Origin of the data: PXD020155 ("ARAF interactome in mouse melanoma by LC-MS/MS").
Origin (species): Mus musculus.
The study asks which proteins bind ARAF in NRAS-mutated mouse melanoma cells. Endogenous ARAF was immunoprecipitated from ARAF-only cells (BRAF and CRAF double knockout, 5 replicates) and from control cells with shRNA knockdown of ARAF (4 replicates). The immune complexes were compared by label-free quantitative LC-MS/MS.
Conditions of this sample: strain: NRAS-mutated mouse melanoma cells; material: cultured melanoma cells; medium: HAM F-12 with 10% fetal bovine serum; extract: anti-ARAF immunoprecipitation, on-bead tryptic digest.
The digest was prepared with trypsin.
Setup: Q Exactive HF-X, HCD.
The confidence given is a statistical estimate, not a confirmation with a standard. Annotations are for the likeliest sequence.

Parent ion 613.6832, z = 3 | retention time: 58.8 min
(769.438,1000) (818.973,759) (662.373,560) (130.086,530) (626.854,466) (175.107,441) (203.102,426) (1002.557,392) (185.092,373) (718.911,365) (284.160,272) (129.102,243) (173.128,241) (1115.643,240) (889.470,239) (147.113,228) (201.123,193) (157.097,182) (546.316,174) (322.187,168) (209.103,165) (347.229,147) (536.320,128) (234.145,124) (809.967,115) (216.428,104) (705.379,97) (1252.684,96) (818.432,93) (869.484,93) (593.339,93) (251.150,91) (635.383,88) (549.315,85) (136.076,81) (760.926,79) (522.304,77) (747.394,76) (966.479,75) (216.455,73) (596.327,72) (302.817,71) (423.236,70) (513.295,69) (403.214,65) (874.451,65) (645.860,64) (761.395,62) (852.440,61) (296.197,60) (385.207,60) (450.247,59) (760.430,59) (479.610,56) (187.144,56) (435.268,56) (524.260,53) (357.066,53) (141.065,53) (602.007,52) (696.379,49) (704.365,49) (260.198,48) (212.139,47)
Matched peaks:
- 147.113: y1 +K
- 234.145: y2 +S
- 347.229: y3 +L
- 747.394: y6 +RED
- 818.432: y7 +A
- 889.470: y8 +A
- 1002.557: y9 +L
- 1115.643: y10 +L
- 1252.684: y11 +H
- 626.854: y11++
- 662.373: y12++ +A
- 718.911: y13++ +L
- 769.438: y14++ +T
- 513.295: y14+++
- 818.973: y15++ +V
- 546.316: y15+++
- 869.484: y16++ +T
- 203.102: b2 +TT
- 403.214: b4 +VT
- 129.102: y1-H2O
- 130.086: y1-NH3
- 549.315: y10-H2O++
- 760.430: y14-H2O++
- 760.926: y14-NH3++
- 809.967: y15-H2O++
- 185.092: b2-H2O
- 284.160: b3-H2O
- 385.207: b4-H2O
- 175.107: a2
- 173.128: TV-CO internal
- 201.123: TV internal
- 209.103: AH internal
- 251.150: HL internal
- 322.187: LAH internal
- 423.236: TLAH internal
- 435.268: LAHL internal
Proposed sequence: TTVTLAHLLAAREDLSK
Confidence: secure, 99%
Elemental formula: C80H139N23O26
Monoisotopic mass: 1838.0262 Da
Share of listed intensity explained: 81%
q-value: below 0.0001
Protein's organism: Mus musculus
Precursor neutral mass: 1838.028 Da